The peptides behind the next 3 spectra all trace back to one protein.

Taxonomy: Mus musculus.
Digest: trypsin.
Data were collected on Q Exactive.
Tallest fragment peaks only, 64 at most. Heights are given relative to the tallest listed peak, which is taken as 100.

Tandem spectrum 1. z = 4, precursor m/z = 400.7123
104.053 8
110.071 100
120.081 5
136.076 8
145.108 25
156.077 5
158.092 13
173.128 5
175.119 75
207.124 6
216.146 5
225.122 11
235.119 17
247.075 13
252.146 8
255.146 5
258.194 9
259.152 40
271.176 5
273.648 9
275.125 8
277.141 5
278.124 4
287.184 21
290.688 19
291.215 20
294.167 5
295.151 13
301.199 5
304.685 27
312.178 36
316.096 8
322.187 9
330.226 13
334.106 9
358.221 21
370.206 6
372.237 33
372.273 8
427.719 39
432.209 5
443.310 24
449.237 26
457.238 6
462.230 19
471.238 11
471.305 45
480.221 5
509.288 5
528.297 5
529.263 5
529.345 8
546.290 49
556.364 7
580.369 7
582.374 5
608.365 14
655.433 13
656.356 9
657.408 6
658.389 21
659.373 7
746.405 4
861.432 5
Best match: [iTRAQ4plex]-LNVHMDSIPHHR
Conf.: 99%
Also possible: none close
Fragment ions:
m/z 104.053: imm M
m/z 110.071: imm H
m/z 145.108: tag ion
m/z 158.092: y_1-NH3
m/z 175.119: y_1
m/z 207.124: PH-CO internal
m/z 225.122: y_3(2+)
m/z 235.119: PH internal
m/z 247.075: MD internal
m/z 258.194: b_1
m/z 273.648: y_4(2+)
m/z 275.125: HH internal
m/z 294.167: y_2-H2O
m/z 295.151: y_2-NH3
m/z 304.685: b_4(2+)
m/z 312.178: y_2
m/z 316.096: MDS-H2O internal
m/z 334.106: MDS internal
m/z 370.206: b_5(2+)
m/z 372.237: b_2
m/z 427.719: b_6(2+)
m/z 432.209: y_3-NH3
m/z 443.310: a_3
m/z 449.237: y_3
m/z 462.230: b_7-H2O(2+)
m/z 471.238: b_7(2+)
m/z 471.305: b_3
m/z 529.263: y_4-NH3
m/z 546.290: y_4
m/z 580.369: a_4
m/z 608.365: b_4
m/z 659.373: y_5
m/z 746.405: y_6
m/z 861.432: y_7

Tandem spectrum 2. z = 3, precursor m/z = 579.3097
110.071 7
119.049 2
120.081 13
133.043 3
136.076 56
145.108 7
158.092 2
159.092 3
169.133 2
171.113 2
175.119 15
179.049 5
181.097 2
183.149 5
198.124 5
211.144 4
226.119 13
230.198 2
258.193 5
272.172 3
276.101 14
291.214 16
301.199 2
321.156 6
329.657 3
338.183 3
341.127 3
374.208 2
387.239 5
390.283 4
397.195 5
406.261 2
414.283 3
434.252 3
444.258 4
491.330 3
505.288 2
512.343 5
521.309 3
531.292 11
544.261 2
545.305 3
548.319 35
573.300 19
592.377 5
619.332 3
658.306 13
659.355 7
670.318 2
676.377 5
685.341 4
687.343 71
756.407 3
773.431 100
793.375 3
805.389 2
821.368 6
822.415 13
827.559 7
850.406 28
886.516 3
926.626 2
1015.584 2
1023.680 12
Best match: [iTRAQ4plex]-IEGENYLPQPIYR
Conf.: 99%
Also possible: none close
Fragment ions:
m/z 136.076: imm Y
m/z 145.108: tag ion
m/z 158.092: y_1-NH3
m/z 175.119: y_1
m/z 183.149: LP-CO internal
m/z 198.124: PQ-CO internal
m/z 211.144: LP internal
m/z 226.119: PQ internal
m/z 230.198: a_1
m/z 258.193: b_1
m/z 321.156: y_2-NH3
m/z 338.183: y_2
m/z 374.208: YLP internal
m/z 387.239: b_2
m/z 444.258: b_3
m/z 531.292: y_4-NH3
m/z 545.305: a_4
m/z 548.319: y_4
m/z 573.300: b_4
m/z 659.355: y_5-NH3
m/z 670.318: b_5-NH3
m/z 676.377: y_5
m/z 687.343: b_5
m/z 756.407: y_6-NH3
m/z 773.431: y_6
m/z 822.415: a_6
m/z 850.406: b_6
m/z 886.516: y_7

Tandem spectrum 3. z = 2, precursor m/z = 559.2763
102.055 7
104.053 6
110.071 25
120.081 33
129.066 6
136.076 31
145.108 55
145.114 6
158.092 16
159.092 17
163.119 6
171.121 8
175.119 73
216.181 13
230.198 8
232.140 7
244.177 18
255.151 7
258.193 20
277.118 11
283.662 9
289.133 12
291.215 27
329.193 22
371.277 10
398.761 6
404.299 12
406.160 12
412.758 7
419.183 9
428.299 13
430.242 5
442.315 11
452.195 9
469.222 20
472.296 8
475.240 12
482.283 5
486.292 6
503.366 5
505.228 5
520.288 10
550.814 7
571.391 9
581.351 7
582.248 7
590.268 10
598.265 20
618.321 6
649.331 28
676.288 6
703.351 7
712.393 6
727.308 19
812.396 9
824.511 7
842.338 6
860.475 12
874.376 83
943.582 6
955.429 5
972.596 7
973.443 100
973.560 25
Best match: [iTRAQ4plex]-VFEEYMR
Conf.: 99%
Also possible: none close
Fragment ions:
m/z 102.055: imm E
m/z 104.053: imm M
m/z 120.081: imm F
m/z 136.076: imm Y
m/z 145.108: tag ion
m/z 158.092: y_1-NH3
m/z 175.119: y_1
m/z 216.181: a_1
m/z 244.177: b_1
m/z 277.118: FE internal
m/z 289.133: y_2-NH3
m/z 406.160: FEE internal
m/z 452.195: y_3-NH3
m/z 469.222: y_3
m/z 520.288: b_3
m/z 598.265: y_4
m/z 649.331: b_4
m/z 727.308: y_5
m/z 812.396: b_5
m/z 874.376: y_6

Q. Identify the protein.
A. Thioredoxin reductase-like selenoprotein T (Selenot, P62342).

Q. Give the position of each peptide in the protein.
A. VFEEYMR (54-60), IEGENYLPQPIYR (71-83), LNVHMDSIPHHR (183-194).

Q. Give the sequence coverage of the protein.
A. Coverage by residue: 32 of 195 (16%).